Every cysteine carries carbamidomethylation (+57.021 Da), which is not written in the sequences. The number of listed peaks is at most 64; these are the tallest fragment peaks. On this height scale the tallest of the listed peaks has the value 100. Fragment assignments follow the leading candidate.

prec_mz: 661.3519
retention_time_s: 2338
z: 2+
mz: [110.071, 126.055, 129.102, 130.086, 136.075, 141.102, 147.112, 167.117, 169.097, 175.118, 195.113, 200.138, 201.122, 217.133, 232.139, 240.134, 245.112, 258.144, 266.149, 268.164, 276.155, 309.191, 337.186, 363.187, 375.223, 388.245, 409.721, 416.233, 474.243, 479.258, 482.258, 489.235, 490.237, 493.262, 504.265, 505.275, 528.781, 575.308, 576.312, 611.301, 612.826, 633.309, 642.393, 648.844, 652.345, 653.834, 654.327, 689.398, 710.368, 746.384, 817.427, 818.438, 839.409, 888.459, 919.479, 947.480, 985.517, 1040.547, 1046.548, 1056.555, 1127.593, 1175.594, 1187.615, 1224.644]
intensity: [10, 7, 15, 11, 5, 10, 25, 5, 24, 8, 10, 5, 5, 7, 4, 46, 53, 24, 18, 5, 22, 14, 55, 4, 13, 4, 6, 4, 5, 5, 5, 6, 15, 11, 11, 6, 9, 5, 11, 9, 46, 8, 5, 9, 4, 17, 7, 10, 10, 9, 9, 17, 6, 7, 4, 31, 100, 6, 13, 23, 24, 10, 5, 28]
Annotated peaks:
147.11 → y1 +K
276.16 → y2 +E
375.22 → y3 +V
504.27 → y4 +E
633.31 → y5 +E
746.38 → y6 +L
817.43 → y7 +A
888.46 → y8 +A
985.52 → y9 +P
493.26 → y9(2+)
1056.56 → y10 +A
528.78 → y10(2+)
1127.59 → y11 +A
1224.64 → y12 +P
612.83 → y12(2+)
195.11 → b2 +PP
266.15 → b3 +A
337.19 → b4 +A
505.28 → b6 +PA
576.31 → b7 +A
689.40 → b8 +L
818.44 → b9 +E
947.48 → b10 +E
1046.55 → b11 +V
1175.59 → b12 +E
129.10 → y1-H2O
130.09 → y1-NH3
258.14 → y2-H2O
167.12 → a2
309.19 → a4
652.35 → p-H2O(2+)
141.10 → internal PA-CO
169.10 → internal PA
240.13 → internal PAA
479.26 → internal PAAPAA
482.26 → internal PAALE
611.30 → internal PAALEE
Possible identities:
* PPAAPAALEEVEK (confidence 99%)
PTMs: none
Formula: C59H96N14O20
Calculated monoisotopic mass: 1320.6925 Da
Error: -2.5 ppm
Matched intensity: 76%
Bond coverage: 12 of 12
Protein match: tRNA (uracil-5-)-methyltransferase homolog A (TRMT2A, Q8IZ69)
Location: 32-44
Taxon: Homo sapiens
Observed mass: 1320.689 Da

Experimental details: Organism: Homo sapiens. Fragmentation type: HCD.